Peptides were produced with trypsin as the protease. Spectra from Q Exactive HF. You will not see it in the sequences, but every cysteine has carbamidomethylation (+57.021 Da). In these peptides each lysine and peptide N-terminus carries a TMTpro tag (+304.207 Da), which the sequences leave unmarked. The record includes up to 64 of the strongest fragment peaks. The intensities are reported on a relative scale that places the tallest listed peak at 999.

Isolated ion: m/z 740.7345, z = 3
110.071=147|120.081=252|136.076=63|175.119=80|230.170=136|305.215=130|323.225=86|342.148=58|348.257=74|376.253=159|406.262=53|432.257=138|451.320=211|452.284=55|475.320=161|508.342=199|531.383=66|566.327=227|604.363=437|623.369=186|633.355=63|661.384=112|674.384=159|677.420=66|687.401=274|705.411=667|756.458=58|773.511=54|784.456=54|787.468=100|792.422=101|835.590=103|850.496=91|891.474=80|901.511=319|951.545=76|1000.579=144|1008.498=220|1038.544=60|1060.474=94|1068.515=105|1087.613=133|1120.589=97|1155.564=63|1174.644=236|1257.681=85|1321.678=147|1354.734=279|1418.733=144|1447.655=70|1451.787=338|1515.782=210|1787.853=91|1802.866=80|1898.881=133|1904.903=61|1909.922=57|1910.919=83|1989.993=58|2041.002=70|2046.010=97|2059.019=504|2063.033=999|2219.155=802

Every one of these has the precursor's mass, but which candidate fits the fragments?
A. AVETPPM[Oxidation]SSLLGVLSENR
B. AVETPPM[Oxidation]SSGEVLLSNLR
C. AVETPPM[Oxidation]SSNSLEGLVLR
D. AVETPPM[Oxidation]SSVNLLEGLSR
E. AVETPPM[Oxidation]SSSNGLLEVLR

The peptide is AVETPPM[Oxidation]SSVNLLEGLSR (D). b and y ion matches: 11 for A, 11 for B, 11 for C, 15 for D and 11 for E.

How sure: almost certain
Fragment ions: {"y1": 175.12, "whole tag": 305.22, "internal PPM[Oxidation]": 342.15, "a1": 348.26, "b1": 376.25, "y4": 432.26, "b2": 475.32, "b3": 604.36, "y6": 674.38, "a4": 677.42, "b4-H2O": 687.40, "b4": 705.41, "b5-H2O": 784.46, "y7": 787.47, "y8": 901.51, "y9": 1000.58, "y10": 1087.61, "y11": 1174.64, "y12-CH4SO": 1257.68, "y12": 1321.68, "y13-CH4SO": 1354.73, "y13": 1418.73, "y14-CH4SO": 1451.79, "y14": 1515.78}